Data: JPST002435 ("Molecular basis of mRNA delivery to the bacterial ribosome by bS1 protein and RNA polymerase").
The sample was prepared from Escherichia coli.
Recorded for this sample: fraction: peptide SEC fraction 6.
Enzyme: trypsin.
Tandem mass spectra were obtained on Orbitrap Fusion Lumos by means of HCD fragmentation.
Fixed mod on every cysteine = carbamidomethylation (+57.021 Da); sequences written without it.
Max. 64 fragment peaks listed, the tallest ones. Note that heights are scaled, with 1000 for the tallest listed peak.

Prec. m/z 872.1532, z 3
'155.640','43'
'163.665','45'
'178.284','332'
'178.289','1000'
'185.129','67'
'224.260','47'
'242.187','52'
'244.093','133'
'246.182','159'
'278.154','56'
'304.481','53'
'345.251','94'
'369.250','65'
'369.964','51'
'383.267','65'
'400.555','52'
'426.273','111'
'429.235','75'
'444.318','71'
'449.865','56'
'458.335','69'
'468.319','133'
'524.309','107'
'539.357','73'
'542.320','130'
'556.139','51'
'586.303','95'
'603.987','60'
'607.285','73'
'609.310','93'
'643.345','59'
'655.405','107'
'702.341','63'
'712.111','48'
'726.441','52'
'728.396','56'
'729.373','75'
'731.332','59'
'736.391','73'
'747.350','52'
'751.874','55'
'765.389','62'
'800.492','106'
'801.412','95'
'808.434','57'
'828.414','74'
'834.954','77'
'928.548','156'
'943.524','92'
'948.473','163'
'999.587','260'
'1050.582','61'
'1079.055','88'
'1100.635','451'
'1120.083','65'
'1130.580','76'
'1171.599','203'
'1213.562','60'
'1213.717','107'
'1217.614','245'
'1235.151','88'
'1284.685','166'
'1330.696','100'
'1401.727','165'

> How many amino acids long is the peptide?
25 amino acid residues.

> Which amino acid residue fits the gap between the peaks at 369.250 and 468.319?
The spacing of 99.069 matches valine (V), whose residue mass is 99.068.

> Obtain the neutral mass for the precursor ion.
Taking the proton mass 1.00728 off the m/z and then multiplying by 3 gives 2613.438 Da.

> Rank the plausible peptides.
IAIAVAGFAESELEITAQDNLLVVK
Assignment confidence: confident, 99%

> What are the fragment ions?
y10 = 1100.635; y9 = 999.587; b14 = 1401.727; y2 = 246.182; y8 = 928.548; b5 = 468.319; y11 = 1213.717; y7 = 800.492; y3 = 345.251; b10 = 943.524; b6 = 539.357; y4 = 458.335; b2 = 185.129; b4 = 369.250